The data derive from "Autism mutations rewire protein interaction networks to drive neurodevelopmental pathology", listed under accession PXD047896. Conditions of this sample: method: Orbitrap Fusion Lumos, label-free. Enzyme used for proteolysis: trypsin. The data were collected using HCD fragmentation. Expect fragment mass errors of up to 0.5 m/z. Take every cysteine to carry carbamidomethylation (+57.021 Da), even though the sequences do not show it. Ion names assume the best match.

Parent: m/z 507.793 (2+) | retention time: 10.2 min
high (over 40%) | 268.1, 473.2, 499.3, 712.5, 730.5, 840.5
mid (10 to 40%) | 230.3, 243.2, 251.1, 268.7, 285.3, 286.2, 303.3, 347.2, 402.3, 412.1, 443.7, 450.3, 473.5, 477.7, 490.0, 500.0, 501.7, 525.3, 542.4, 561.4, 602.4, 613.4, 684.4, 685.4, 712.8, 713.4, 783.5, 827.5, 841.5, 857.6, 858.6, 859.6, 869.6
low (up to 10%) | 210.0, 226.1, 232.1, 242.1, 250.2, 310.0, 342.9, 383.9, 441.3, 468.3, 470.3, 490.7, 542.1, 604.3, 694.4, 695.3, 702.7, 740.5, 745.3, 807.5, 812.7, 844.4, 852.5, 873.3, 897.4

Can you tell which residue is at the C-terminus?
R (arginine).

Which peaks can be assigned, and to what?
232.1	y2
303.3	y3
402.3	y4
473.2	y5
602.4	y6
730.5	y7
285.3	b2
542.4	b4
613.4	b5
712.5	b6
783.5	b7
840.5	b8
694.4	b6-H2O
841.5	b8 isotope

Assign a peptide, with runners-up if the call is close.
KRQEAVAGR
Estimated probability: 0.99
Alternative assignments: none in contention

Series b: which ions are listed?
b2, b4, b5, b6, b7 and b8.

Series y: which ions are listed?
y2, y3, y4, y5, y6 and y7.

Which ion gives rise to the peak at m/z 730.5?
What appears at m/z 730.5 is y7, namely the last 7 residues (QEAVAGR), charge 1+.